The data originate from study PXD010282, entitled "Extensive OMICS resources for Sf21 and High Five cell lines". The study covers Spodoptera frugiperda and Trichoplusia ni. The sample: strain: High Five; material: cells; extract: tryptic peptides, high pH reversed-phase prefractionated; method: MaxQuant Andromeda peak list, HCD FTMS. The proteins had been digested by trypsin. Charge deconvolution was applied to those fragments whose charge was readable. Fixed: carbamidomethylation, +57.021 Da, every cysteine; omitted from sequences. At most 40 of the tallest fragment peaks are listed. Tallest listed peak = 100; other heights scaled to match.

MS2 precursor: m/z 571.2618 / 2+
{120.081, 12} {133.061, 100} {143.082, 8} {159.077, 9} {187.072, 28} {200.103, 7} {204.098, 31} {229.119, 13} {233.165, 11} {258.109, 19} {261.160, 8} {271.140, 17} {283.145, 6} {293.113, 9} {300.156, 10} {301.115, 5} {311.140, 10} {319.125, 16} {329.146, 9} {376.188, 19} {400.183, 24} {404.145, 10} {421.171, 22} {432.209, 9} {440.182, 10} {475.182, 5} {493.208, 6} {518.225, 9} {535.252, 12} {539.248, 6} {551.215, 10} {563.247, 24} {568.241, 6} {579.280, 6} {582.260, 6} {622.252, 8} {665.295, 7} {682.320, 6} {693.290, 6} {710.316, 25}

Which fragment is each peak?
133.06 y1 | 204.10 y2 | 319.13 y3 | 432.21 y4 | 579.28 y5 | 143.08 b2 | 271.14 b3 | 400.18 b4 | 563.25 b5 | 710.32 b6 | 187.07 y2-17 | 301.12 y3-18 | 693.29 b6-17 | 535.25 a5 | 682.32 a6 | 200.10 internal AQ | 229.12 internal ID | 233.17 internal FI-28 | 258.11 internal QE | 261.16 internal FI | 283.15 internal YF-28 | 293.11 internal EY | 300.16 internal IDA | 311.14 internal YF | 329.15 internal AQE | 376.19 internal FID | 421.17 internal QEY | 440.18 internal EYF | 539.25 internal YFID | 568.24 internal QEYF | 120.08 Imm-F

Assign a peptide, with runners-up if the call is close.
AAQEYFIDAN
Certainty: 99%

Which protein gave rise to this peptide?
thioredoxin-dependent peroxiredoxin (SFRICE_011143, A0A2H1VCM4, Spodoptera frugiperda), residues 344 to 353 (not unique: other genes encoding it, 2).